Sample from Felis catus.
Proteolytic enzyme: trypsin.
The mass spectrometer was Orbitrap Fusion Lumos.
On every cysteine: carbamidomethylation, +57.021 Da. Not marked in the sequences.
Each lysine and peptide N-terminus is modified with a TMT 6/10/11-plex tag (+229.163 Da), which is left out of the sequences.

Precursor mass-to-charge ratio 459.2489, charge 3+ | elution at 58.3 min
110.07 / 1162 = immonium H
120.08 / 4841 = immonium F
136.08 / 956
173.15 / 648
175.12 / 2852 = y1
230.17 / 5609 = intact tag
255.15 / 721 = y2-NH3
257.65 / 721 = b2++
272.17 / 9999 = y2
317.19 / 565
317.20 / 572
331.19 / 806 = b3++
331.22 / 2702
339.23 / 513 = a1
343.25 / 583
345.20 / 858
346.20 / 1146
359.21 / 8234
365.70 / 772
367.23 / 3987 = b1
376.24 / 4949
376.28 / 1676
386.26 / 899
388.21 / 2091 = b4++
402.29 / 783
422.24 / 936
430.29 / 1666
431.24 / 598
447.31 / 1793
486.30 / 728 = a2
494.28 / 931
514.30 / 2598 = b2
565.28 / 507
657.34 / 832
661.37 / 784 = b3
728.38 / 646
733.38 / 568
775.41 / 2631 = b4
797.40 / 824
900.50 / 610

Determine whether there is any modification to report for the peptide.
The answer is no.

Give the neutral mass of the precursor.
Neutral mass = 3 × (m/z − 1.00728) = 1374.725 Da.

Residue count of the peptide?
Residues: 9.

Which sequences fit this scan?
- HFFNITDPR, probability 99%

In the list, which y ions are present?
y1 and y2.

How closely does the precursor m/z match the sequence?
The calculated m/z comes out at 459.2489, for an error of +0.1 ppm.

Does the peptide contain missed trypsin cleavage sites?
No, none.

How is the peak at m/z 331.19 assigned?
The peak at m/z 331.19 is b3++: the first 3 residues (HFF), charge 2+.